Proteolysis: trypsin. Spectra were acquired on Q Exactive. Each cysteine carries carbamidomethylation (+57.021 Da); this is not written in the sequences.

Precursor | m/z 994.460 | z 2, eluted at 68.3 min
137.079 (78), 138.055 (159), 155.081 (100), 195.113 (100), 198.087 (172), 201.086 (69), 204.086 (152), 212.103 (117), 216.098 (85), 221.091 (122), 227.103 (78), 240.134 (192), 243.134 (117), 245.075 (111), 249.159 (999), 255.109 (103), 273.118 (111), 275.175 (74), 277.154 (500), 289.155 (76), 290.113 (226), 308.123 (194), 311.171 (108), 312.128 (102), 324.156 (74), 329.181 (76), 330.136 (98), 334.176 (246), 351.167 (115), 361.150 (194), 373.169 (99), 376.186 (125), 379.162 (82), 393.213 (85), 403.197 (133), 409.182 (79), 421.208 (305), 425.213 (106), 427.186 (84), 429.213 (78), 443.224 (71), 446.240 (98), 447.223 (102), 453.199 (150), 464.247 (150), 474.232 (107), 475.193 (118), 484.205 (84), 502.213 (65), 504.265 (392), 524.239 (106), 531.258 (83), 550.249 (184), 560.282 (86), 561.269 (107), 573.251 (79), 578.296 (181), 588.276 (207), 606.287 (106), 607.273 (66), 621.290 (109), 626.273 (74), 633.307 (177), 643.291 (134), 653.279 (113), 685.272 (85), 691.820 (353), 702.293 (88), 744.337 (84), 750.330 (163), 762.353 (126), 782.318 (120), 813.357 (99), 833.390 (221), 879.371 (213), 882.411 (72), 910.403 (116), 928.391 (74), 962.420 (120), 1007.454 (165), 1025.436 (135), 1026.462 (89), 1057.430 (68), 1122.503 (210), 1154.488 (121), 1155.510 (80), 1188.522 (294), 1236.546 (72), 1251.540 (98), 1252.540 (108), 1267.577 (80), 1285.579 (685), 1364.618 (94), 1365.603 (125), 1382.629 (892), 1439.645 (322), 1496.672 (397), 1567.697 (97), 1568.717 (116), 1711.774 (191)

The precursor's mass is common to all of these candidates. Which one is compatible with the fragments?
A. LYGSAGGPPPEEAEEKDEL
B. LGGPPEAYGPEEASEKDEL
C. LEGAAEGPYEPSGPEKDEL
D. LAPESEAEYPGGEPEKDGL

A, namely LYGSAGGPPPEEAEEKDEL. b and y ions matched in the spectrum: 18 for A, 2 for B, 3 for C and 0 for D.

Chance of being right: 99%
Marked peaks:
ion	m/z
y4	504.265
y5	633.307
y6	762.353
y7	833.390
y8	962.420
y10	1188.522
y11	1285.579
y11^2	643.291
y12	1382.629
y12^2	691.820
y13	1439.645
y14	1496.672
y15	1567.697
y17	1711.774
b2	277.154
b3	334.176
b4	421.208
b7	606.287
y2-18	243.134
y6-18	744.337
y11-18	1267.577
y12-18	1364.618
y12-17	1365.603
b4-18	403.197
b5-18	474.232
b6-18	531.258
b7-18	588.276
a2	249.159
a4	393.213
a7	578.296
int. GP	155.081
int. PP	195.113
int. GSA-18	198.087
int. EA	201.086
int. GGP	212.103
int. GSA	216.098
int. YG	221.091
int. PE	227.103
int. DE	245.075
int. GSAG	273.118
int. YGS-18	290.113
int. YGS	308.123
int. PPE	324.156
int. EKD	373.169
int. YGSA	379.162
int. PPEE	453.199
int. EEKD	502.213
int. PPPEE	550.249
int. PPPEEA	621.290
int. PPEEAE	653.279